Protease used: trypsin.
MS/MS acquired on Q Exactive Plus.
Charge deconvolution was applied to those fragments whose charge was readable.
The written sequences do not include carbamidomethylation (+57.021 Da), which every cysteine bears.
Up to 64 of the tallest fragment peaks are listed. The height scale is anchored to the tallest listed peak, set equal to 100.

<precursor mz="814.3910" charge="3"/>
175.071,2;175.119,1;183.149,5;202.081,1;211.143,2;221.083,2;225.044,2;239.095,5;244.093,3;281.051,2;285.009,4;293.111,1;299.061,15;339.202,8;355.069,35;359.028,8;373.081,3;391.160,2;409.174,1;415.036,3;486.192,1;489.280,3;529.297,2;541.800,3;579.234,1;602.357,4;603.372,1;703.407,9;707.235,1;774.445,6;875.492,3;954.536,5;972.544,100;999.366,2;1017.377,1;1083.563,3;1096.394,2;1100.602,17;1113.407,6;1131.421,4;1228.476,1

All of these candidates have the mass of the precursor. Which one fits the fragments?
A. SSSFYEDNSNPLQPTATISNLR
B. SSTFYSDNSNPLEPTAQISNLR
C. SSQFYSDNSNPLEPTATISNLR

Selected: A, SSSFYEDNSNPLQPTATISNLR. Series b and y, matched ions: 13 for A, 4 for B and 8 for C.

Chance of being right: 99%
Assigned peaks:
- y1, 175.119
- y4, 489.280
- y5, 602.357
- y6, 703.407
- y7, 774.445
- y8, 875.492
- y9, 972.544
- y10, 1100.602
- b2, 175.071
- b4, 409.174
- b9, 1017.377
- b10, 1131.421
- b11, 1228.476
- y9-H2O, 954.536
- y10-H2O++, 541.800
- b3-H2O, 244.093
- b4-H2O, 391.160
- b9-H2O, 999.366
- b10-H2O, 1113.407
- int. PL-CO, 183.149
- int. NS, 202.081
- int. PL, 211.143
- int. YE, 293.111
- int. PLQ, 339.202